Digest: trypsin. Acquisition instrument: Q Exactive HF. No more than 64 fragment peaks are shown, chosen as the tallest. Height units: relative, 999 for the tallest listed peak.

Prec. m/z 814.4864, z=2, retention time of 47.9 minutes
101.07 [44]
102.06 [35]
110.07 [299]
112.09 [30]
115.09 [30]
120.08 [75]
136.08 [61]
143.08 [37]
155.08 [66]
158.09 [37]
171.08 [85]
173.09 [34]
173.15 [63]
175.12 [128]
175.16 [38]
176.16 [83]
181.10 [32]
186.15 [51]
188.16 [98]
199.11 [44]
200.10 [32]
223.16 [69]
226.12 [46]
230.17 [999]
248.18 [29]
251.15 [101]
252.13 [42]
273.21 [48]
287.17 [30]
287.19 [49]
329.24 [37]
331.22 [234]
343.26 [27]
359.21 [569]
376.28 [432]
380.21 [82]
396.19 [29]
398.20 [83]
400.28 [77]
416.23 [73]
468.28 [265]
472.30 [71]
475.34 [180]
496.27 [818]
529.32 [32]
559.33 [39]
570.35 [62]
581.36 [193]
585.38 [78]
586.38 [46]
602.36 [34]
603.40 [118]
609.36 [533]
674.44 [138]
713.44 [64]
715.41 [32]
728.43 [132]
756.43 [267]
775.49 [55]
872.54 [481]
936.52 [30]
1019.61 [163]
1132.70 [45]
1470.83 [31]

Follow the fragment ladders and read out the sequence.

Neutral mass 1626.958 Da (precursor m/z 814.4864, 2+).

Series: y; read from: C-terminus; start: water plus a proton (19.018):
y1 376.28: +357.26 = K(+229.16)
y2 475.34: +99.06 = V
y3 603.40: +128.06 = Q
y4 674.44: +71.04 = A
y5 775.49: +101.05 = T
y6 872.54: +97.05 = P
y7 1019.61: +147.07 = F
y8 1132.70: +113.09 = L/I
Remaining mass between the last y ion and MH+: 495.27 = possibly E + H, after taking off the terminal +229.16 (order not shown)

b ladder, starting at 1.007 for a proton, read from the N-terminus:
b1 359.21: +358.20 = E with the terminal +229.16
b2 496.27: +137.06 = H
b3 609.36: +113.09 = L/I
b4 756.43: +147.07 = F

Calculated mass 1626.950 Da; matched peptide [+229.1629]-EHLFPTAQVK[+229.1629]. The steps do not tell L from I, so the letters chosen there are not shown by the ladders.

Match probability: 99%
Fragment assignments: 101.07 is imm Q, 102.06 is imm E, 110.07 is imm H, 120.08 is imm F, 155.08 is int TA-H2O, 173.09 is int TA, 181.10 is int PT-H2O, 199.11 is int PT, 200.10 is int AQ, 223.16 is int HL-CO, 230.17 is cleaved tag, 251.15 is int HL, 331.22 is a1, 359.21 is b1, 376.28 is y1, 398.20 is int PTAQ, 468.28 is a2, 475.34 is y2, 496.27 is b2, 581.36 is a3, 586.38 is y3-NH3, 603.40 is y3, 609.36 is b3, 674.44 is y4, 728.43 is a4, 756.43 is b4, 775.49 is y5, 872.54 is y6, 936.52 is b6-H2O, 1019.61 is y7, 1132.70 is y8